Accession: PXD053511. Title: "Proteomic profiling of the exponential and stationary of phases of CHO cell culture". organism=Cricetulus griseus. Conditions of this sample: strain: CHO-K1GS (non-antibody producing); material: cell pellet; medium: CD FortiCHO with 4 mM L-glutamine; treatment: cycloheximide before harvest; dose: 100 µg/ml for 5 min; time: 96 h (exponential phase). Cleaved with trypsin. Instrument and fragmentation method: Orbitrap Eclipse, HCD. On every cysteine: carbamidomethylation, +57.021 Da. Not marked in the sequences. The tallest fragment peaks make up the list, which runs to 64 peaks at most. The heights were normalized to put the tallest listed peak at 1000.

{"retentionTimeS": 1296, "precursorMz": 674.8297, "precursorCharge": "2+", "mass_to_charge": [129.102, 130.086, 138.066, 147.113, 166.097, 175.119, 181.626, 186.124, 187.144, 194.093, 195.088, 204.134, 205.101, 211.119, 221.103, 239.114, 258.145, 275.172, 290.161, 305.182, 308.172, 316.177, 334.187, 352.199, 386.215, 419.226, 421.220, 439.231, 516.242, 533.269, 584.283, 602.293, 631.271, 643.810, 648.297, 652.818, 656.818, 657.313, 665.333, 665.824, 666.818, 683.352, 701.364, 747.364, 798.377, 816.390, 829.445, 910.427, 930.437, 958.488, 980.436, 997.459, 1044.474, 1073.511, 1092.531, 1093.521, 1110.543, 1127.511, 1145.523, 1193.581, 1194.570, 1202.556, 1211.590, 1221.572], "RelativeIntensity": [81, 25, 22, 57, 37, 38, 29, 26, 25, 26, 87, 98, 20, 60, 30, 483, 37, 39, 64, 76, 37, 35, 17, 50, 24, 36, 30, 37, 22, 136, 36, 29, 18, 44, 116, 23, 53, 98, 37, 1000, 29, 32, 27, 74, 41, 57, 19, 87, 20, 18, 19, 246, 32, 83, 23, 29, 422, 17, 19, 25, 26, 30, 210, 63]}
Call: HTLSYVDNNTGK
Estimated probability: 0.99
Runners-up: none
Mass error: +2.2 ppm
Intensity explained: 79%
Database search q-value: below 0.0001
Observed mass: 1347.645 Da
Annotation: 147.11 y1; 204.13 y2; 305.18 y3; 419.23 y4; 533.27 y5; 648.30 y6; 747.36 y7; 910.43 y8; 997.46 y9; 1110.54 y10; 1211.59 y11; 239.11 b2; 352.20 b3; 439.23 b4; 602.29 b5; 701.36 b6; 816.39 b7; 930.44 b8; 1044.47 b9; 1145.52 b10; 129.10 y1-18; 130.09 y1-17; 186.12 y2-18; 516.24 y5-17; 631.27 y6-17; 980.44 y9-17; 1092.53 y10-18; 1093.52 y10-17; 1193.58 y11-18; 1194.57 y11-17; 221.10 b2-18; 334.19 b3-18; 421.22 b4-18; 584.28 b5-18; 683.35 b6-18; 798.38 b7-18; 1127.51 b10-18; 211.12 a2; 665.82 p-18(2+)